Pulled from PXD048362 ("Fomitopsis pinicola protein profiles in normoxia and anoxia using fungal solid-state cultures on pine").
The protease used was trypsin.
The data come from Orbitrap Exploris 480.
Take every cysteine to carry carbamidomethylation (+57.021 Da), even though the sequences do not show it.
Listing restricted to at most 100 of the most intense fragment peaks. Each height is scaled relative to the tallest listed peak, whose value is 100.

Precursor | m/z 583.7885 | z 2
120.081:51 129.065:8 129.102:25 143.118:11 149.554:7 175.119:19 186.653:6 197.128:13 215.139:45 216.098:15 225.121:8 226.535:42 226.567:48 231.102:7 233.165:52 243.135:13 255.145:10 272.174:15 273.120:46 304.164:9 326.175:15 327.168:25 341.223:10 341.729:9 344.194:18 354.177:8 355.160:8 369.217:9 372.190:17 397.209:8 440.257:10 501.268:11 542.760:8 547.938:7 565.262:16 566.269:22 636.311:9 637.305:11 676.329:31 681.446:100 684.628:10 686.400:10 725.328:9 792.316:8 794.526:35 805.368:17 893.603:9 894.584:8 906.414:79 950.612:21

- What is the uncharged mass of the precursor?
  The expression (m/z − 1.00728) × 2 evaluates to 1165.562 Da.

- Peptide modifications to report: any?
  The answer is no.

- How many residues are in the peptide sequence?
  Residue count: 10.

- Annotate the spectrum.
  175.119 y1, 304.164 y2, 676.329 y6, 805.368 y7, 906.414 y8, 344.194 b3-H2O, 233.165 a2, 120.081 imm. F

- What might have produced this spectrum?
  {"FITEGSVEER": "very strong"}

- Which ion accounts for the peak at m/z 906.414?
  The annotation at m/z 906.414 is y8, which stands for the last 8 residues (TEGSVEER), charge 1+.

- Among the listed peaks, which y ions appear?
  y1, y2, y6, y7 and y8.

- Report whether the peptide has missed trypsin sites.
  Missed sites: 0.

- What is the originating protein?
  DNA helicase (DAEQUDRAFT_72465, A0A165L4C9, Daedalea quercina), residues 593 to 602; number of other genes with the same peptide: 1.